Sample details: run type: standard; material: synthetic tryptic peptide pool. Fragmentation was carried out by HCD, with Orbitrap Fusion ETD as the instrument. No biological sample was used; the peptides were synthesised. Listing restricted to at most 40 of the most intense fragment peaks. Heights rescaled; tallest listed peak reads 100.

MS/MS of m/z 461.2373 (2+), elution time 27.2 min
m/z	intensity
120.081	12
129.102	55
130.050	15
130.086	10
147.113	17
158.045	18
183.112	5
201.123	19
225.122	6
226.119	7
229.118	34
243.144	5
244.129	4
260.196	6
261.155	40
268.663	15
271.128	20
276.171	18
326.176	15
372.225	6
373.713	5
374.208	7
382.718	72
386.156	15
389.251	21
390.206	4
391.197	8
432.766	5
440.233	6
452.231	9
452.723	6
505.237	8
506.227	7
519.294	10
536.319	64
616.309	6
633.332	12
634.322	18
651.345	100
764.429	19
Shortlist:
* (ac)-DLDFKNK | highly likely
Modifications: acetylation on the N-terminus
Theoretical neutral mass: 920.4603 Da
Matched intensity: 93%
Cleavages seen: 6 of 6
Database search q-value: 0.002
Measured neutral mass: 920.460 Da
Order not shown by the fragments: none
Annotation:
120.081 Imm-F
129.102 y1-H2O
130.050 a1
130.086 y1-NH3
147.113 y1
158.045 b1
201.123 LD-CO internal
229.118 LD internal
243.144 y2-H2O
244.129 y2-NH3
261.155 y2
268.663 y4++
271.128 b2
276.171 FK internal
326.176 y5++
372.225 y3-NH3
373.713 y6-H2O++
374.208 y6-NH3++
382.718 y6++
386.156 b3
389.251 y3
391.197 DFK internal
452.231 parent-H2O++
452.723 parent-NH3++
505.237 DFKN internal
519.294 y4-NH3
536.319 y4
633.332 y5-H2O
634.322 y5-NH3
651.345 y5
764.429 y6